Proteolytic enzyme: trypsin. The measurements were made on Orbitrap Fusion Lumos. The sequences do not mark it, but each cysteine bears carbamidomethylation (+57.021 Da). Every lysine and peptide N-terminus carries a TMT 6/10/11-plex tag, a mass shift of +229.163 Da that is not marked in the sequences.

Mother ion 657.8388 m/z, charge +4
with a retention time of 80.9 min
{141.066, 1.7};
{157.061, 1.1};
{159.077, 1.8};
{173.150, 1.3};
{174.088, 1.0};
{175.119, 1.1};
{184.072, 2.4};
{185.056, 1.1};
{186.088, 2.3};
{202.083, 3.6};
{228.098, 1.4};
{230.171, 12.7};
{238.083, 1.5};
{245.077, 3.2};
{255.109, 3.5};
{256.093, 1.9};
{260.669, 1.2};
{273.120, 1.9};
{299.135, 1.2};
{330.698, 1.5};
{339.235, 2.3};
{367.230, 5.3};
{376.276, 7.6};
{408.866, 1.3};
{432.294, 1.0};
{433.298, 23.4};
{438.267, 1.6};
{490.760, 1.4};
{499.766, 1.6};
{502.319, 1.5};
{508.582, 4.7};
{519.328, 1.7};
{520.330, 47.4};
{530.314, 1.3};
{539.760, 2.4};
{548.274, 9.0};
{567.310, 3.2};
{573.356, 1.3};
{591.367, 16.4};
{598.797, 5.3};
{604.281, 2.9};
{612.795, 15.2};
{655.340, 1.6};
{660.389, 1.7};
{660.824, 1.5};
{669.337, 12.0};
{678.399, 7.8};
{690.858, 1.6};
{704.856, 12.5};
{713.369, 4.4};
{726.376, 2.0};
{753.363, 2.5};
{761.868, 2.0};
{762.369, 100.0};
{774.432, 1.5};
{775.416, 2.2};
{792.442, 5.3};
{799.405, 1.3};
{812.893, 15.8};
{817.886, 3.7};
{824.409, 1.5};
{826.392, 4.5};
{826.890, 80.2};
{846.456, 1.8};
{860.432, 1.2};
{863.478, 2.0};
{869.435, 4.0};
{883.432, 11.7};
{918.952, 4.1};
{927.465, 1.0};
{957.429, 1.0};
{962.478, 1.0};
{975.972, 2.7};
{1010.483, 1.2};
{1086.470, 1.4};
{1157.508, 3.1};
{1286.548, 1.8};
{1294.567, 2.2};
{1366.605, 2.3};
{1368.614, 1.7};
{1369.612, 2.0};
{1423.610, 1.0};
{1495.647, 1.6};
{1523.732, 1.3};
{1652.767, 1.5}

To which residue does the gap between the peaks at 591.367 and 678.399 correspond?
Difference 87.032, in line with serine (S) (residue mass 87.032).

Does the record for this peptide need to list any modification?
No modifications to list.

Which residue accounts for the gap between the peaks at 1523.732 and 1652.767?
The match is glutamate (E): gap 129.035, residue mass 129.043.

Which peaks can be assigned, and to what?
y1 +K at 376.276, y2 +G at 433.298, y3 +S at 520.330, y3++ at 260.669, y4 +A at 591.367, y5 +S at 678.399, y6 +N at 792.442, y7 +A at 863.478, b1 +H at 367.230, b2 +A at 438.267, b3 +E at 567.310, b5 +QE at 824.409, b6++ +R at 490.760, b7++ +D at 548.274, b8++ +E at 612.795, b8+++ at 408.866, b9++ +L at 669.337, b10++ +A at 704.856, b11 +D at 1523.732, b11++ at 762.369, b11+++ at 508.582, b12 +E at 1652.767, b12++ at 826.890, b13++ +I at 883.432, b14++ +A at 918.952, b15++ +N at 975.972, y3-H2O at 502.319, y4-H2O at 573.356, y5-H2O at 660.389, y5-H2O++ at 330.698, y6-H2O at 774.432, y6-NH3 at 775.416, y7-NH3 at 846.456, b7-NH3++ at 539.760, b8-NH3++ at 604.281, b9-NH3++ at 660.824, b11-H2O++ at 753.363, b12-H2O++ at 817.886, b16-H2O++ at 1010.483, a1 at 339.235, internal SA-H2O at 141.066, internal SA at 159.077, internal NS-CO at 174.088, internal NS-H2O at 184.072, internal AN at 186.088, internal NS at 202.083, internal DE at 245.077, internal ANS-H2O at 255.109, internal ANS at 273.120, tag ion at 230.171

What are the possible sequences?
HAEQERDELADEIANSASGK
Est. probability: 99%

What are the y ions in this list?
y1, y2, y3, y4, y5, y6 and y7.

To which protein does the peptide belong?
Myosin-10 (Myh10, Q61879), residues 1705 to 1724.

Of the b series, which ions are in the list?
b1, b2, b3, b5, b6, b7, b8, b9, b10, b11, b12, b13, b14 and b15.

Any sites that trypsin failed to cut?
1, located after R6.